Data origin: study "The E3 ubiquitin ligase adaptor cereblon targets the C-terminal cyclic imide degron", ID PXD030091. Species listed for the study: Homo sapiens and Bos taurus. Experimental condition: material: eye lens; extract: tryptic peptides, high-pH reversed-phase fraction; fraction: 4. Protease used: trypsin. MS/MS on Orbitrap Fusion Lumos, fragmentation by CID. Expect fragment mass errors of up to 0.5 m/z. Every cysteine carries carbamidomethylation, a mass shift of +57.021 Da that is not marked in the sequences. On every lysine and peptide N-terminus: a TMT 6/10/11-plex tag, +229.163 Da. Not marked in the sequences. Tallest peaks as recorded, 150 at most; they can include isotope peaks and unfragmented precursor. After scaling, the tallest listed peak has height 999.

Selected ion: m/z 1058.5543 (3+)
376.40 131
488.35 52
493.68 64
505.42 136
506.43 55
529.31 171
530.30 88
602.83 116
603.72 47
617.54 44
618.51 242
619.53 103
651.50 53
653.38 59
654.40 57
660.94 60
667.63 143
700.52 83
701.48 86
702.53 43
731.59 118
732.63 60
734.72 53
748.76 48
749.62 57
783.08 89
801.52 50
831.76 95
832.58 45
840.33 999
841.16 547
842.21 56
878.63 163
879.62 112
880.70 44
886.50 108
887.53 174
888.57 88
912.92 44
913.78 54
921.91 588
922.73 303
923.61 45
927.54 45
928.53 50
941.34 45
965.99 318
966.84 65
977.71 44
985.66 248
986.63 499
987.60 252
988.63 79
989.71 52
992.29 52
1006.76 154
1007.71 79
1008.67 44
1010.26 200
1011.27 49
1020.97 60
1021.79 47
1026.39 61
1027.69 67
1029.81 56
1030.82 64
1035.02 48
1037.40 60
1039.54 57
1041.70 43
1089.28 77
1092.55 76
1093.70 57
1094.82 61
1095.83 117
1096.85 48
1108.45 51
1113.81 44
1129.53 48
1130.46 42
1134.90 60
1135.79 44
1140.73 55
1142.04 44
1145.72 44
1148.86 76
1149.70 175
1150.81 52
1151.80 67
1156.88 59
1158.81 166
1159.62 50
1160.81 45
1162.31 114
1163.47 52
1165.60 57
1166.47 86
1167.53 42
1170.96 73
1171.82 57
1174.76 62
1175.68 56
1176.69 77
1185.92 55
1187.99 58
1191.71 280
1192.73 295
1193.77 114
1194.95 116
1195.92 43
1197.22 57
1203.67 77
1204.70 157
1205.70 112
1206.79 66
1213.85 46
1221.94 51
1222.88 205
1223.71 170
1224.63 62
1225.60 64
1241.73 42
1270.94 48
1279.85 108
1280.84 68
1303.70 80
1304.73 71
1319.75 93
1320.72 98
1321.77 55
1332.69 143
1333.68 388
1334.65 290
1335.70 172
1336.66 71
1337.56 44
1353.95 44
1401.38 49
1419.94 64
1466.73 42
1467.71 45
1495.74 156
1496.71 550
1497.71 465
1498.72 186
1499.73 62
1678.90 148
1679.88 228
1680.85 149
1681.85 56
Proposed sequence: VENGAWVAFEYPDFQGQQFILEK
Estimated probability: 90%
Mods: only the fixed ones
Molecular formula: C144[13C]8H219N31[15N]2O41
Theoretical neutral mass: 3172.6275 Da
Precursor error: +4.3 ppm
Explained intensity: 25%
Backbone bonds with an ion: 14 of 22
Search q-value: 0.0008
Source protein: Beta-crystallin A2 (CRYBA2, P26444)
Organism: Bos taurus
Fragment ions:
y1: 376.40
y2: 505.42
y3: 618.51
y4: 731.59
y5: 878.63
y6: 1006.76
y8: 1191.71
y9: 1319.75
y12: 1678.90
y12^2: 840.33
y13^2: 921.91
b5: 700.52
b6: 886.50
b7: 985.66
b9: 1203.67
b10: 1332.69
b11: 1495.74
y2 isotope: 506.43
y3 isotope: 619.53
y4 isotope: 732.63
y5 isotope: 879.62
y6 isotope: 1007.71